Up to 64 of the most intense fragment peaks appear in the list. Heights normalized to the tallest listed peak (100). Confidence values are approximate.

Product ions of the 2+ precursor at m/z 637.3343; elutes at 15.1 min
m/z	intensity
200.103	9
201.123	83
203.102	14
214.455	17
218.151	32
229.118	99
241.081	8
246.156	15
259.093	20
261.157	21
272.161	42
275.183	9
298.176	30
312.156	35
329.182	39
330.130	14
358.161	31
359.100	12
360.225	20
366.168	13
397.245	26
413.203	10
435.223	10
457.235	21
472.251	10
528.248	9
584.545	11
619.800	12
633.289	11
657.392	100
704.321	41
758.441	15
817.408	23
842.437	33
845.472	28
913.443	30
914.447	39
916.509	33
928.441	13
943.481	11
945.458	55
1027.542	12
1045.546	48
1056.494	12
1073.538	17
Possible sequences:
* VEEASTPK(lac)VNK	moderate
Measured neutral mass: 1272.654 Da
Assignments: 201.12 a2, 229.12 b2, 241.08 EE-H2O internal, 259.09 EE internal, 261.16 y2, 298.18 PK(lac) internal, 330.13 EEA internal, 358.16 b3, 360.23 y3, 397.25 PK(lac)V internal, 657.39 y5, 758.44 y6, 845.47 y7, 914.45 b8, 916.51 y8, 1027.54 y9-H2O, 1045.55 y9

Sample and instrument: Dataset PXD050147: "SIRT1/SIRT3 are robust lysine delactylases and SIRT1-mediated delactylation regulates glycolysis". The sample originates from Homo sapiens. Protease for the digest: trypsin. Spectra were recorded on Q Exactive HF using HCD fragmentation.